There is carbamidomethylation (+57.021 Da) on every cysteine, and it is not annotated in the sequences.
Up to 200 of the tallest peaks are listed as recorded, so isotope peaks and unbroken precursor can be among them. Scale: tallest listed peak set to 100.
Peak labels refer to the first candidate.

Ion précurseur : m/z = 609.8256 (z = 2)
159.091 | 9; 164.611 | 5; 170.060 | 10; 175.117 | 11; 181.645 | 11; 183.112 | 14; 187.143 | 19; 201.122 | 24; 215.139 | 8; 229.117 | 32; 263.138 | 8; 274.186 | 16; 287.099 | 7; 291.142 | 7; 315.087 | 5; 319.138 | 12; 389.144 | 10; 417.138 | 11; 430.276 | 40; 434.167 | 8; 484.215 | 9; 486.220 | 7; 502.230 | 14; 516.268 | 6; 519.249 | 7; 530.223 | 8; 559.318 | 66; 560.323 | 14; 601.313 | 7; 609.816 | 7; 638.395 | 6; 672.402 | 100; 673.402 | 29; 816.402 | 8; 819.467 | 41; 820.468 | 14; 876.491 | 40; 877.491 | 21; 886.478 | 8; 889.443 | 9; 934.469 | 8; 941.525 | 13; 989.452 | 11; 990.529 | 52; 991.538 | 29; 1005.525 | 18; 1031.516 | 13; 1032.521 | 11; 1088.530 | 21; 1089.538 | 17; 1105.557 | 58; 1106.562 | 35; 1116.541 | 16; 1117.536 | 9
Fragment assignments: 672.402 = y6; 559.318 = y5; 1105.557 = y10; 990.529 = y9; 819.467 = y7; 876.491 = y8; 430.276 = y4; 1106.562 = y10 M+1; 229.117 = b2; 673.402 = y6 M+1; 991.538 = y9 M+1; 201.122 = a2; 1088.530 = y10-NH3; 877.491 = y8 M+1; 1089.538 = y10-NH3 M+1; 274.186 = y2; 560.323 = y5 M+1; 820.468 = y7 M+1; 319.138 = NGF internal; 175.117 = y1; 434.167 = DNGF internal; 530.223 = b5-NH3; 287.099 = DNG internal; 601.313 = precursor-NH3++
Plausible peptides:
- IDNGFIEGVVR - confident
Modified residues: none
Molecular formula: C54H87N15O17
Theoretical neutral mass: 1217.6404 Da
Error: -3.1 ppm
Intensity explained: 71%
Cleavages seen: 9 of 10
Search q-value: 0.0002
Order not fixed by the main ion series: G8-V9

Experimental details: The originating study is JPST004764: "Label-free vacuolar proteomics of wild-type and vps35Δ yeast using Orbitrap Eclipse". Species: Saccharomyces cerevisiae. Recorded for this sample: strain: BY4741; material: isolated vacuoles; genotype: wild type; time: stationary phase. Proteolysis was carried out with trypsin. These are HCD spectra acquired on Orbitrap Eclipse.